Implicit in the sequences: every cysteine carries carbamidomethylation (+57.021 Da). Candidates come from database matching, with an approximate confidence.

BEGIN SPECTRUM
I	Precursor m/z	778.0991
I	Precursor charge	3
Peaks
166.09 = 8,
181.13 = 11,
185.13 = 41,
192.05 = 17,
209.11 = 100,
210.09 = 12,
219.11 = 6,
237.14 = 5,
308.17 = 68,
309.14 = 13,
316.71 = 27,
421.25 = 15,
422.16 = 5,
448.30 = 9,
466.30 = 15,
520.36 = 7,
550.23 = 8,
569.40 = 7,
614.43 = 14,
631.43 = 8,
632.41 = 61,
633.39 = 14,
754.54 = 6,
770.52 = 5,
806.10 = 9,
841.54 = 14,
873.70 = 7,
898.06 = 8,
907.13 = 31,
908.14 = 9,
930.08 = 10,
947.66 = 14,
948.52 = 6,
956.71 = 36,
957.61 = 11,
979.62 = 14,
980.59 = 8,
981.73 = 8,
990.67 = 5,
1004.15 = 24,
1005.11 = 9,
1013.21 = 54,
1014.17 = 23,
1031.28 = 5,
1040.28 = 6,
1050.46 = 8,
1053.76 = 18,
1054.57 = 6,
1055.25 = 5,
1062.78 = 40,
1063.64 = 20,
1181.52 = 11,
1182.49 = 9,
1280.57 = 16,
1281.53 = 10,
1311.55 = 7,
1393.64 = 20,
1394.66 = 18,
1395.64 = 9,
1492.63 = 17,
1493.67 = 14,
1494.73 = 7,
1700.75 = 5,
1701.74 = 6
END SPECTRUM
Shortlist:
1) AHVIVMAATNR(+10.01)PNSIDPALR(+10.01)R(+10.01) (99%)
Mods: a heavy SILAC label on R11, a heavy SILAC label on R20 and a heavy SILAC label on R21; Elemental formula: C80[13C]18H168N22[15N]12O28S; Precursor mass error: +0.8 ppm; Matched intensity: 62%; Bond coverage: 10 of 20; From protein: Transitional endoplasmic reticulum ATPase (VCP, P55072); Residues: 339-359; Protein's organism: Homo sapiens; Neutral mass: 2331.275 Da; Stretches of unproven order: T9-D16, P17-R20
What each peak is:
b2	209.11
b3	308.17
y5	632.41
y18(2+)	1013.21
y1	185.13
y19(2+)	1062.78
y17(2+)	956.71
y16(2+)	907.13
y5(2+)	316.71
y18-H2O(2+)	1004.15
y19-H2O(2+)	1053.76
b2-NH3	192.05
b4	421.25
y8 or y17-H2O(2+)	947.66
y15(2+)	841.54
y5-H2O	614.43
a2	181.13
y14(2+)	806.10
y16-H2O(2+)	898.06
b5	520.36
y20(3+)	754.54
b16 M+1	1701.74
b10-H2O	990.67
b4 M+1	422.16
b16	1700.75
y13(2+)	770.52

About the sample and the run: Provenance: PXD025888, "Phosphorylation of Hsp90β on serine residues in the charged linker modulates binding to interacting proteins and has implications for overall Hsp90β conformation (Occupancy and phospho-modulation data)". Material from Homo sapiens was analysed. MS instrument: Orbitrap Fusion. Fragments were measured at unit resolution, so match them within 0.5 m/z.